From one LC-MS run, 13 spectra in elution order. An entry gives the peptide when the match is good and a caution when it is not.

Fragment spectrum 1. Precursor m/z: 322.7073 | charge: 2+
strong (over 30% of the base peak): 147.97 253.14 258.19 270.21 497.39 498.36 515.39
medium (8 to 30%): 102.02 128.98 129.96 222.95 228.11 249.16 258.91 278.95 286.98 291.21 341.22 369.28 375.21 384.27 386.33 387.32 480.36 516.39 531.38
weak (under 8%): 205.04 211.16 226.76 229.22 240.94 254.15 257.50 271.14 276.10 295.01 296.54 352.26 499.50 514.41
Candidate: unassigned

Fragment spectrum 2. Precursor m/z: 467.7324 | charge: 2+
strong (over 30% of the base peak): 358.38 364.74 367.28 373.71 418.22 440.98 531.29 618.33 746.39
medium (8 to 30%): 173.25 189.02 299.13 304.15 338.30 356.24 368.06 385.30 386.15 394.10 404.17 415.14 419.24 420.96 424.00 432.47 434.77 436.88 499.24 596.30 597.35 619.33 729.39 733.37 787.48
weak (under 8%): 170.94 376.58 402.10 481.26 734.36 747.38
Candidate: STQSINRE (confidence 0.99)
Chemical formula: C36H63N13O16 | Calculated monoisotopic mass: 933.4516 Da
Peak labels: 170.94 = b2-H2O, 189.02 = b2, 299.13 = b3-H2O, 304.15 = y2, 373.71 = y6²⁺, 404.17 = b4, 418.22 = y3, 419.24 = y3+i, 499.24 = b5-H2O, 531.29 = y4, 618.33 = y5, 619.33 = y5+i, 729.39 = y6-NH3, 746.39 = y6, 747.38 = y6+i, 787.48 = b7

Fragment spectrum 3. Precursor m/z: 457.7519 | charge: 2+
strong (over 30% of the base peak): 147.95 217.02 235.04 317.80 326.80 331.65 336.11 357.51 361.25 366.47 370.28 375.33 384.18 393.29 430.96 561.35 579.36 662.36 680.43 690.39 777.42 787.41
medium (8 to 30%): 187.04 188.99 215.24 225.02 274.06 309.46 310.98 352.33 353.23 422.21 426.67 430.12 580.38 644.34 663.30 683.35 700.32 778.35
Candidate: HSKLITSE (confidence 0.95)
Chemical formula: C39H67N11O14 | Calculated monoisotopic mass: 913.4869 Da
Peak labels: 147.95 = y1, 225.02 = b2, 235.04 = y2, 336.11 = y3, 353.23 = b3, 561.35 = b5-H2O, 579.36 = b5, 580.38 = b5+i, 662.36 = b6-H2O, 663.30 = b6-H2O+i, 680.43 = b6, 690.39 = y6, 777.42 = y7, 778.35 = y7+i

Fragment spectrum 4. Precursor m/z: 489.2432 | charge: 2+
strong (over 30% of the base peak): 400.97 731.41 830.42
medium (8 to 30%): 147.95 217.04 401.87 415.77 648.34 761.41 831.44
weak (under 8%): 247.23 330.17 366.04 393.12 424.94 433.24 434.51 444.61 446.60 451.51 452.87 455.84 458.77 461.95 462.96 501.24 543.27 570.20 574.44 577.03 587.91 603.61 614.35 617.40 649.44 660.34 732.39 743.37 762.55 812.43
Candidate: TDIKSDAVE (confidence 0.95)
Chemical formula: C40H68N10O18 | Calculated monoisotopic mass: 976.4713 Da
Peak labels: 147.95 = y1, 217.04 = b2, 247.23 = y2, 330.17 = b3, 415.77 = b8²⁺, 433.24 = y4, 648.34 = y6, 649.44 = y6+i, 660.34 = b6, 731.41 = b7, 732.39 = b7+i, 743.37 = y7-H2O, 761.41 = y7, 762.55 = y7+i, 812.43 = b8-H2O, 830.42 = b8, 831.44 = b8+i

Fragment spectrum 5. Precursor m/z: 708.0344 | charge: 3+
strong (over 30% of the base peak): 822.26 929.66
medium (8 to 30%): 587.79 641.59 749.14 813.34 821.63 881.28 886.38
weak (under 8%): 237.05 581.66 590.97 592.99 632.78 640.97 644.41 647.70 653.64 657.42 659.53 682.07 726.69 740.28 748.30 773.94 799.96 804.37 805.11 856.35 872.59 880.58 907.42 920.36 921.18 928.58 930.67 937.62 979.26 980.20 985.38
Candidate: YTSKPLAANRQRSTADLTE (confidence 0.90)
Chemical formula: C89H148N28O32 | Calculated monoisotopic mass: 2121.0814 Da
Peak labels: 237.05 = a2, 587.79 = b16³⁺, 813.34 = y15-H2O²⁺ or y15-NH3²⁺, 822.26 = y15²⁺, 881.28 = b16²⁺, 886.38 = y16²⁺, 929.66 = y17²⁺, 937.62 = b17²⁺, 980.20 = y18²⁺

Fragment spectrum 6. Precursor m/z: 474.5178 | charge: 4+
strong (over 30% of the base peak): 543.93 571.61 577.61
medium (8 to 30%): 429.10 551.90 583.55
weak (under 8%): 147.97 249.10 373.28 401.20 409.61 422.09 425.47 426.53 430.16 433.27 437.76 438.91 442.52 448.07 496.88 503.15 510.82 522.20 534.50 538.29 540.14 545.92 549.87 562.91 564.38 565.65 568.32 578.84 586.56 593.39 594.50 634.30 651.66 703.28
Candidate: unassigned

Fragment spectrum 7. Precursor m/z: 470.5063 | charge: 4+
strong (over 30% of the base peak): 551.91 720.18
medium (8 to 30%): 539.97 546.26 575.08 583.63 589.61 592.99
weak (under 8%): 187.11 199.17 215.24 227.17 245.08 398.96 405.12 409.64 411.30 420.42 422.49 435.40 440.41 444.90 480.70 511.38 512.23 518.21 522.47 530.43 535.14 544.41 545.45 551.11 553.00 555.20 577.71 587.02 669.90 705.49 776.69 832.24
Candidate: LLTITNIRDEHRTAPE (confidence 0.90)
Chemical formula: C80H135N25O27 | Calculated monoisotopic mass: 1877.9959 Da
Peak labels: 199.17 = a2, 245.08 = y2, 420.42 = y7²⁺, 539.97 = b14-H2O³⁺ or b14-NH3³⁺, 551.91 = y14³⁺, 555.20 = y5-H2O, 589.61 = y15³⁺, 720.18 = y12²⁺, 776.69 = y13²⁺

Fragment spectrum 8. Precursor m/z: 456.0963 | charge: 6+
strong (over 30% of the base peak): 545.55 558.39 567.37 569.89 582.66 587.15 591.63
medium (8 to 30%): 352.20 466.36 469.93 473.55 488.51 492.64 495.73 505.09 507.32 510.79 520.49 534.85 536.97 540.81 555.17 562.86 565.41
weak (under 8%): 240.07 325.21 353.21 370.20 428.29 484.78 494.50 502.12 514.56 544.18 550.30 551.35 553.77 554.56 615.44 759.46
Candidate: no confident match

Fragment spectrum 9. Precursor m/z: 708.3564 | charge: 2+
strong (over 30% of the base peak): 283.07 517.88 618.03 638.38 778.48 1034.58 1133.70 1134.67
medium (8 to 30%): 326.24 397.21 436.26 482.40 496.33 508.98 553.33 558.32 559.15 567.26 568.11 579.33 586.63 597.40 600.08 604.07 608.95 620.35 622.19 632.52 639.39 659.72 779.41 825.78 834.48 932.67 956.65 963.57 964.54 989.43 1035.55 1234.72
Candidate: none found

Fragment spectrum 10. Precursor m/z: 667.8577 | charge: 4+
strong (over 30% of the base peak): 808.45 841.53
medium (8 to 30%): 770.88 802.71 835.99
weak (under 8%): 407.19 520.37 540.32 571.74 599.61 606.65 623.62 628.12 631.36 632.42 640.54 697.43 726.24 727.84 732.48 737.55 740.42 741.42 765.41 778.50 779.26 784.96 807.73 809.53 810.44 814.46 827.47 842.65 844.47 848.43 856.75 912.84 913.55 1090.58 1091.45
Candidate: none found

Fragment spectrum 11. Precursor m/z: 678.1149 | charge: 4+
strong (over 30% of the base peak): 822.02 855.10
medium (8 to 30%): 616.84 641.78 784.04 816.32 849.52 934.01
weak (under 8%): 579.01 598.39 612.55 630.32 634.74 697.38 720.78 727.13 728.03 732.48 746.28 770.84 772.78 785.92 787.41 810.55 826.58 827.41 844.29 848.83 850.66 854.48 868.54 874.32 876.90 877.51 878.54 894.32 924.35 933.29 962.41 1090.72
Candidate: unassigned

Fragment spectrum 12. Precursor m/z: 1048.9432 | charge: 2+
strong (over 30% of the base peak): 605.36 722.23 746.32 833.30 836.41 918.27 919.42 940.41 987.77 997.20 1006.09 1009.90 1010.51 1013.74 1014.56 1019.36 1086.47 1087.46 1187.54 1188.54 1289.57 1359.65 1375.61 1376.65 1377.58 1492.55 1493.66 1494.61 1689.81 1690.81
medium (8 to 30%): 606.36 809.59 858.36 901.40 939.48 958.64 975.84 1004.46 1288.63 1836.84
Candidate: no reliable match

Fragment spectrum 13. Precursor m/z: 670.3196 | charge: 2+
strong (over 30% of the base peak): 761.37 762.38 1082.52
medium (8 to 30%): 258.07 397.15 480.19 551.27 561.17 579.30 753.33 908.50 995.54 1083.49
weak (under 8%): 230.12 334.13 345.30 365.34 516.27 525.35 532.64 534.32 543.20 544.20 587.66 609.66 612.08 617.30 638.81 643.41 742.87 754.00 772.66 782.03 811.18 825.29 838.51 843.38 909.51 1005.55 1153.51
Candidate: no peptide assigned

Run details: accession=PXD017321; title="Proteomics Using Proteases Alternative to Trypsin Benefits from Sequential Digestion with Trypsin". Taxon: Schizosaccharomyces pombe OY26. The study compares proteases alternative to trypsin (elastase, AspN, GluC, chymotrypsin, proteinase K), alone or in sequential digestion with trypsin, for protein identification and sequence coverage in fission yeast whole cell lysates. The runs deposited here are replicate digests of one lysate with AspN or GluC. Recorded for this sample: strain: oy26; material: whole cell lysate; extract: in-gel digest with GluC. Protein cleavage by Glu-C. Instrument: LTQ Orbitrap Elite, CID. Expect fragment mass errors of up to 0.5 m/z.